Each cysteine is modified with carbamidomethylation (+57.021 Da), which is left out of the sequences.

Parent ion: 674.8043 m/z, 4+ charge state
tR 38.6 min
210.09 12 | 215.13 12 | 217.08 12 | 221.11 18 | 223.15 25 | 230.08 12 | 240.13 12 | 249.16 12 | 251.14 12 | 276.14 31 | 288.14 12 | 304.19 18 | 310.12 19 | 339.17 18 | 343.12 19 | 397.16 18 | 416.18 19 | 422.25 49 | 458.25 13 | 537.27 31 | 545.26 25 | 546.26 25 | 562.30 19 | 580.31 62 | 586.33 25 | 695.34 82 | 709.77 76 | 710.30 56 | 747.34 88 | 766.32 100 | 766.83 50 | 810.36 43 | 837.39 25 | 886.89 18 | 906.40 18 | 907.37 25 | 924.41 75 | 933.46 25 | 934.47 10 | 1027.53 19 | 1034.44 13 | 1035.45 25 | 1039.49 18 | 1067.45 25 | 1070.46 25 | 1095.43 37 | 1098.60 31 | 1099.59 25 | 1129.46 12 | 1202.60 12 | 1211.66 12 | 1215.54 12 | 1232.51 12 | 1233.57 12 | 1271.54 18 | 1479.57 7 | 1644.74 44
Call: DGQEQHGDVEHGEILQNDDGTFQK [strong]
Elemental formula: C111H166N34O45 | Precursor mass error: +5.0 ppm | Explained intensity: 49% | Bond coverage: 10 of 23 | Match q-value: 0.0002 | Precursor neutral mass: 2695.188 Da | Residues whose order the peaks leave open: D1-E10, G12-E13, G20-T21, F22-K24
Explained peaks:
* 230.08 = internal-ND
* 276.14 = internal-FQ
* 339.17 = y_6-H2O²⁺
* 422.25 = y_3
* 562.30 = y_5-H2O
* 580.31 = y_5
* 695.34 = y_6
* 709.77 = b_13²⁺
* 766.32 = b_14²⁺
* 810.36 = y_7
* 886.89 = b_16²⁺
* 906.40 = y_8-H2O
* 907.37 = y_8-NH3
* 924.41 = y_8
* 1034.44 = y_9-H2O
* 1035.45 = y_9-NH3
* 1095.43 = b_10
* 1129.46 = b_21-NH3²⁺
* 1232.51 = b_11
* 1644.74 = b_15

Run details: The sample was taken from Oncorhynchus mykiss. Sample details: material: posterior intestinal mucosa; treatment: Yersinia ruckeri biotype 2 (A7959-11) bath exposure; time: 3 days post exposure; extract: FASP tryptic digest. The enzyme used for digestion was trypsin. MS/MS acquired on TripleTOF 5600.